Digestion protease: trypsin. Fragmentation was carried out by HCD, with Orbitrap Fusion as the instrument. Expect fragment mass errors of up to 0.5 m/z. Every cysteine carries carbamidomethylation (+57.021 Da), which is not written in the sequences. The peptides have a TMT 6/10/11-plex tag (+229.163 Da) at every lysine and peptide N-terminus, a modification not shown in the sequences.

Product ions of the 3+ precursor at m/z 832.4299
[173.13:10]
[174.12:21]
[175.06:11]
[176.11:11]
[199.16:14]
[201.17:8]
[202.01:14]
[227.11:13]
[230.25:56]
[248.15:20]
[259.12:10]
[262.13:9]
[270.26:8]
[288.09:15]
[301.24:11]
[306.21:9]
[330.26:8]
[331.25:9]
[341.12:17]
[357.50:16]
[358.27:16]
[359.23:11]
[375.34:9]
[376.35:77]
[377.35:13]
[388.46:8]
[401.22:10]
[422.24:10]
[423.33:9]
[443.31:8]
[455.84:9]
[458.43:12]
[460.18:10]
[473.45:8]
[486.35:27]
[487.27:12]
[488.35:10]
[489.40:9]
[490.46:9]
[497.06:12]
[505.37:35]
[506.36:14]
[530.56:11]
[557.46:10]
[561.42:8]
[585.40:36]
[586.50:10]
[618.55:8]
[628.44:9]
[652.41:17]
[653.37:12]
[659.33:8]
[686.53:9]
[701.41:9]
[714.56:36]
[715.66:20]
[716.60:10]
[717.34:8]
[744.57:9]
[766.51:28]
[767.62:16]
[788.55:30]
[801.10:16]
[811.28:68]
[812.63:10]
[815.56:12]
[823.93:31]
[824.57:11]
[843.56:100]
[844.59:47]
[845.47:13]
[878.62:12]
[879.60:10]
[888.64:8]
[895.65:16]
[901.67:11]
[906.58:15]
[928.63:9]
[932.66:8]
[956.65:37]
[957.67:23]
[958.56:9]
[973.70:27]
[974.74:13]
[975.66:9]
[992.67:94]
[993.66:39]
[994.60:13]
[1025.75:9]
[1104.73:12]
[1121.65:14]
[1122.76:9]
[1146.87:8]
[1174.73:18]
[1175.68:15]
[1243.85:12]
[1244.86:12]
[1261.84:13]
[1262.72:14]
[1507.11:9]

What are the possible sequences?
GAQVEEIW(+31.99)SLEPENFEK
Assignment confidence: 90%

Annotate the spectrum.
843.56 -> b6 | 992.67 -> y6 | 376.35 -> y1 | 844.59 -> b6 13C | 993.66 -> y6 13C | 585.40 -> b4 | 714.56 -> b5 | 505.37 -> y2 | 766.51 -> y4 | 486.35 -> b3 | 715.66 -> b5 13C | 1174.73 -> b8 | 652.41 -> y3 | 358.27 -> b2 | 767.62 -> y4 13C | 895.65 -> y5 | 801.10 -> b12^2+ | 1175.68 -> b8 13C | 506.36 -> y2 13C | 1121.65 -> y7 | 377.35 -> y1 13C | 458.43 -> a3 | 487.27 -> b3 13C | 815.56 -> a6 | 497.06 -> y6^2+ | 557.46 -> a4 | 586.50 -> b4 13C | 1122.76 -> y7 13C | 928.63 -> a7 | 330.26 -> a2 | 561.42 -> y7^2+

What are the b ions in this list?
b2, b3, b4, b5, b6, b8 and b12.

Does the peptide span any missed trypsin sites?
No missed sites.

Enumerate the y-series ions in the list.
y1, y2, y3, y4, y5, y6 and y7.